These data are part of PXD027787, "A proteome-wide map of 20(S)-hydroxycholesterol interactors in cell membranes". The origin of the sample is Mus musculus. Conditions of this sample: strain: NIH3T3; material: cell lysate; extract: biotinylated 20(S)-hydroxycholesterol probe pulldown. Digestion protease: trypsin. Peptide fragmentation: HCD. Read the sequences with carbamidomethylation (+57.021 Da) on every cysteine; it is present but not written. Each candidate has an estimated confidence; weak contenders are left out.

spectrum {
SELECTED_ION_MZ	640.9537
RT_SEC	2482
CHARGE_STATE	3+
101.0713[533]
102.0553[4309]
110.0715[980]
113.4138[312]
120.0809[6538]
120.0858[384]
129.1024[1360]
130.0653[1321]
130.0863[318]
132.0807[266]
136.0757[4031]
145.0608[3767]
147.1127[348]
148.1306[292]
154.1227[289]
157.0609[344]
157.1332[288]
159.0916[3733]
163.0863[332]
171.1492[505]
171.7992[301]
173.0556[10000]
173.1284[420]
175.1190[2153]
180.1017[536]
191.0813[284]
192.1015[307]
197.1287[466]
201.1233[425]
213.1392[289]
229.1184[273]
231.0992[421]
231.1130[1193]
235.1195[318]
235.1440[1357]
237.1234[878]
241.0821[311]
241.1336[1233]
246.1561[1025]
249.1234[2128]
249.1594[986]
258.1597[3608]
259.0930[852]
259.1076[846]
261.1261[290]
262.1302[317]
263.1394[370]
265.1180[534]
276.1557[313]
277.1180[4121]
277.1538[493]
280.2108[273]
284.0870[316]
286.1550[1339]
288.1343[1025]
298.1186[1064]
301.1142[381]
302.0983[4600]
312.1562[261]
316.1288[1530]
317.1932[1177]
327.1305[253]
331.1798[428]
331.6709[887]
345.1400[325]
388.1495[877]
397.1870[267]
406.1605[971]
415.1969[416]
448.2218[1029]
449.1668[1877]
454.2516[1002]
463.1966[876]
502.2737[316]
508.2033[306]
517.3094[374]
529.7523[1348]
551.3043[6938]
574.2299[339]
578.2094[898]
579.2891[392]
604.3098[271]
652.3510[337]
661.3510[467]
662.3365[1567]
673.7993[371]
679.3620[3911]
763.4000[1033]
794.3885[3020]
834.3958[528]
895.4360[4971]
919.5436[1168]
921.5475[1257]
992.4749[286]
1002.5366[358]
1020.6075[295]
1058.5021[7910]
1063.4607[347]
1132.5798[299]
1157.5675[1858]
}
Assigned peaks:
immonium Q: 101.0713
immonium E: 102.0553
immonium H: 110.0715
immonium F: 120.0809
immonium Y: 136.0757
a1: 145.0608
immonium W: 159.0916
b1: 173.0556
y1: 175.1190
PH internal: 235.1195
VY-CO internal: 235.1440
YT-CO internal: 237.1234
y2: 246.1561
EF-CO internal: 249.1234
WV-CO internal: 258.1597
EF-H2O internal: 259.1076
VY internal: 263.1394
YT internal: 265.1180
y5²⁺: 276.1557
EF internal: 277.1180
b2-H2O: 284.0870
WV internal: 286.1550
EW-CO internal: 288.1343
EW-H2O internal: 298.1186
b2: 302.0983
EW internal: 316.1288
y3: 317.1932
TDQ-H2O internal: 327.1305
y6-NH3²⁺: 331.6709
TDQ internal: 345.1400
EFE-H2O internal: 388.1495
EWV-H2O internal: 397.1870
EFE internal: 406.1605
EWV internal: 415.1969
y8²⁺: 448.2218
b3: 449.1668
y4: 454.2516
FEW internal: 463.1966
YTDQ internal: 508.2033
y9²⁺: 529.7523
y5: 551.3043
b4: 578.2094
y10²⁺: 579.2891
y6-NH3: 662.3365
y6: 679.3620
y7: 794.3885
y8: 895.4360
y9: 1058.5021
y10: 1157.5675
Sequence: (carb)-EEFEWVYTDQPHAAR
Confidence in the match: 90%
Modifications: carbamylation on the N-terminus | Chemical formula: C86H117N23O28 | Error: -2.4 ppm | Bonds covered: 14 of 14 | Protein: Sphingolipid delta(4)-desaturase DES1 (Degs1, O09005)